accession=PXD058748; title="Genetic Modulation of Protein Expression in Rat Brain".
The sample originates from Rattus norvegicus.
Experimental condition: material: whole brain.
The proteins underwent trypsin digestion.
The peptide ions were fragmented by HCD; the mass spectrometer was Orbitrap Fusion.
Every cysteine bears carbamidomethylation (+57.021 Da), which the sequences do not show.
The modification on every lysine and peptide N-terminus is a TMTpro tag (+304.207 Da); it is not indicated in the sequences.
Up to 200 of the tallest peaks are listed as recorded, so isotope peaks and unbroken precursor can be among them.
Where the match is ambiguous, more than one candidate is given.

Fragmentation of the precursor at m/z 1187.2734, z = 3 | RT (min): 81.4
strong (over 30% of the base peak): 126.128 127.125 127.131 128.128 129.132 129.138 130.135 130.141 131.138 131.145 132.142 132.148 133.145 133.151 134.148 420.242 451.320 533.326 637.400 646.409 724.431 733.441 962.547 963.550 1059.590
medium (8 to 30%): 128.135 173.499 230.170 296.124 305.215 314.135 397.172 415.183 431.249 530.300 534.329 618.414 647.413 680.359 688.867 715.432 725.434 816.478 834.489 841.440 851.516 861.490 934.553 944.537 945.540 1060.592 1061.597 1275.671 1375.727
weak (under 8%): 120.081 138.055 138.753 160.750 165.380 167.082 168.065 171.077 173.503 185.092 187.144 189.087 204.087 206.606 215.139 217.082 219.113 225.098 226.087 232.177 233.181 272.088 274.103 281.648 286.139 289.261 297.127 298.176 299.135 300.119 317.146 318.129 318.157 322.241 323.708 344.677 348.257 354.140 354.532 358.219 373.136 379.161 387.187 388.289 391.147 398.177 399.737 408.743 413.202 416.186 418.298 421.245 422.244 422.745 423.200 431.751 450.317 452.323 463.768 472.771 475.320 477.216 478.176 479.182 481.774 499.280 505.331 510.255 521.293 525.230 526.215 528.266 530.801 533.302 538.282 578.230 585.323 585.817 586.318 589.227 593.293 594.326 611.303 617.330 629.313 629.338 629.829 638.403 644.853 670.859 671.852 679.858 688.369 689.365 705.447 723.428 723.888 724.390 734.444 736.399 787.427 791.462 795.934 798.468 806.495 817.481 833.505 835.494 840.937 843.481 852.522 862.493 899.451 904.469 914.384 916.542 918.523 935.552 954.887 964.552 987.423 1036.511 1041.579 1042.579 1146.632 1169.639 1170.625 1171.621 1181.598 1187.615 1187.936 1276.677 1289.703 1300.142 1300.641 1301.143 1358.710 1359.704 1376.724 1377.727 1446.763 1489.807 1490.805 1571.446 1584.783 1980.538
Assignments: 451.320 (y1) | 637.400 (y2) | 724.431 (y3) | 861.490 (y4) | 431.249 (y4++) | 481.774 (y5++) | 530.300 (y6++) | 594.326 (y7++) | 644.853 (y8++) | 1375.727 (y9) | 688.369 (y9++) | 1446.763 (y10) | 723.888 (y10++) | 840.937 (y12++) | 420.242 (b1) | 533.326 (b2) | 646.409 (b3) | 733.441 (b4) | 834.489 (b5) | 962.547 (b6) | 1146.632 (b8) | 1275.671 (b9) | 1489.807 (b11) | 843.481 (y4-H2O) | 422.244 (y4-H2O++) | 472.771 (y5-H2O++) | 521.293 (y6-H2O++) | 1169.639 (y7-H2O) | 1170.625 (y7-NH3) | 585.323 (y7-H2O++) | 585.817 (y7-NH3++) | 679.858 (y9-NH3++) | 715.432 (b4-H2O) | 816.478 (b5-H2O) | 944.537 (b6-H2O) | 1358.710 (b10-H2O) | 505.331 (a2) | 618.414 (a3) | 705.447 (a4) | 806.495 (a5) | 934.553 (a6) | 1181.598 (parent-NH3+++) | 167.082 (internal PS-H2O) | 171.077 (internal ST-H2O) | 185.092 (internal PS) | 187.144 (internal TL-CO) | 189.087 (internal ST) | 215.139 (internal TL) | 217.082 (internal SE) | 219.113 (internal FA) | 225.098 (internal HS) | 296.124 (internal PSE-H2O) | 299.135 (internal STQ-H2O) | 300.119 (internal SET-H2O) | 314.135 (internal PSE) | 317.146 (internal STQ) | 318.129 (internal SET) | 391.147 (internal TSSD) | 415.183 (internal PSET) | 423.200 (internal PTHS) | 528.266 (internal PSETL) | 629.313 (internal PSETLT) | 120.081 (immonium F) | 305.215 (cleaved tag) | 126.128 (reporter ion) | 127.125 (reporter ion) | 127.131 (reporter ion) | 128.128 (reporter ion) | 128.135 (reporter ion) | 129.132 (reporter ion) | 129.138 (reporter ion) | 130.135 (reporter ion) | 130.141 (reporter ion) | 131.138 (reporter ion) | 131.145 (reporter ion) | 132.142 (reporter ion) | 132.148 (reporter ion) | 133.145 (reporter ion) | 133.151 (reporter ion) | 134.148 (reporter ion) | 297.127 (internal PSE-H2O iso1) | 416.186 (internal PSET iso1) | 421.245 (b1 iso1) | 422.745 (y4-H2O++ iso1) | 431.751 (y4++ iso1) | 452.323 (y1 iso1) | 530.801 (y6++ iso1) | 534.329 (b2 iso1) | 586.318 (y7-NH3++ iso1) | 638.403 (y2 iso1) | 647.413 (b3 iso1) | 724.390 (y10++ iso1) | 725.434 (y3 iso1) | 734.444 (b4 iso1) | 817.481 (b5-H2O iso1) | 835.494 (b5 iso1) | 841.440 (y12++ iso1) | 862.493 (y4 iso1) | 935.552 (a6 iso1) | 945.540 (b6-H2O iso1) | 963.550 (b6 iso1) | 964.552 (b6 iso2) | 1171.621 (y7-NH3 iso1) | 1276.677 (b9 iso1) | 1359.704 (b10-H2O iso1) | 1376.724 (y9 iso1) | 1377.727 (y9 iso2) | 1490.805 (b11 iso1)
Proposed peptides:
1. DLLSTQPSETLTSSDSFASTQPTHSWK (99%)
Precursor mass error: +0.2 ppm | Matched intensity: 78% | Bond coverage: 20 of 26 | Protein match: Survival of motor neuron-related-splicing factor 30 (Smndc1, Q4QQU6) | Protein positions: 48-74 | Protein's organism: Rattus norvegicus | Order not shown by the fragments: P7-S8, T10-L11, T12-D15, S16-F17